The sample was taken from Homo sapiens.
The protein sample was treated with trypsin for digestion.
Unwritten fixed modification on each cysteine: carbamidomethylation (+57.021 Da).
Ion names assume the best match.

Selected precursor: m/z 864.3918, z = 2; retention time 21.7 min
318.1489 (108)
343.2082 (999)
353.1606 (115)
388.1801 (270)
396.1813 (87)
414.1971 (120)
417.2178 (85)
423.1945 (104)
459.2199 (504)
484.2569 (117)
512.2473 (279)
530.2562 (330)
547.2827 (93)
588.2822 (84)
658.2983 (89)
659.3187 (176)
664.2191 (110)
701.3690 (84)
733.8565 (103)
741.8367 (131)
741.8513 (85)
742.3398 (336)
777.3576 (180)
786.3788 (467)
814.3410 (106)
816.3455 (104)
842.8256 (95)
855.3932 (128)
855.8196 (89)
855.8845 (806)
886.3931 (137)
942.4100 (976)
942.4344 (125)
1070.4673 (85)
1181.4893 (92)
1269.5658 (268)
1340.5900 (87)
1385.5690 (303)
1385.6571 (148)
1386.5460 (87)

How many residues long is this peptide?
A total of 17 residues.

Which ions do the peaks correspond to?
343.2082: y3, 942.4100: y8, 1070.4673: y9, 1269.5658: y11, 1340.5900: y12, 741.8367: y14^2, 777.3576: y15^2, 388.1801: b5, 459.2199: b6, 530.2562: b7, 786.3788: b9, 1385.5690: b14, 1181.4893: y10-NH3, 512.2473: b7-H2O, 855.3932: precursor-H2O^2, 855.8845: precursor-NH3^2

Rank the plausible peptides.
SSAAAAAQQGGY[Phospho]EIPAR, probability 0.99